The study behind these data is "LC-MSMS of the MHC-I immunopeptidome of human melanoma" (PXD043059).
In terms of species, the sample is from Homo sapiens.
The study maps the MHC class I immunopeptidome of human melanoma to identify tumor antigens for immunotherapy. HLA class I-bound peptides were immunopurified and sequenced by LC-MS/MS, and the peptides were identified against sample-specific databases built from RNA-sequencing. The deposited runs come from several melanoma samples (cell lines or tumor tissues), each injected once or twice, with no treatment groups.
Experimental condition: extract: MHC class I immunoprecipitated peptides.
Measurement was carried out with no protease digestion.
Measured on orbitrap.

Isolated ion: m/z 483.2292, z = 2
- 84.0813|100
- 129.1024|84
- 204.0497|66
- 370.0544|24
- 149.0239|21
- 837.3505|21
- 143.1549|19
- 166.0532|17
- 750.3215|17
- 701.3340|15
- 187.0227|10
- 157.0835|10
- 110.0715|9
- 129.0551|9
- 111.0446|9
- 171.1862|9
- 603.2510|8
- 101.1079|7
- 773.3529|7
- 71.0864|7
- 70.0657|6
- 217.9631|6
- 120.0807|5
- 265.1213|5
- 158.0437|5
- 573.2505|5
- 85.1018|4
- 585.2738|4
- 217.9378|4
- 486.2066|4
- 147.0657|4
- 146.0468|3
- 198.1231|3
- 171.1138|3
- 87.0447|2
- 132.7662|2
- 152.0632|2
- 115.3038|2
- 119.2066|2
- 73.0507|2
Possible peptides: {"KSFGGSHVM(+15.99)": "99%"}
Theoretical neutral mass: 964.4437 Da
Share of listed intensity explained: 40%
Bonds covered: 5 of 8
Measured neutral mass: 964.444 Da
Annotation:
mz,ion
84.0813,immonium K-NH3
101.1079,a1
110.0715,immonium H
120.0807,immonium F
166.0532,y1
198.1231,b2-H2O
265.1213,y2
603.2510,y6
701.3340,b7
750.3215,y7
773.3529,y8-CH4SO
837.3505,y8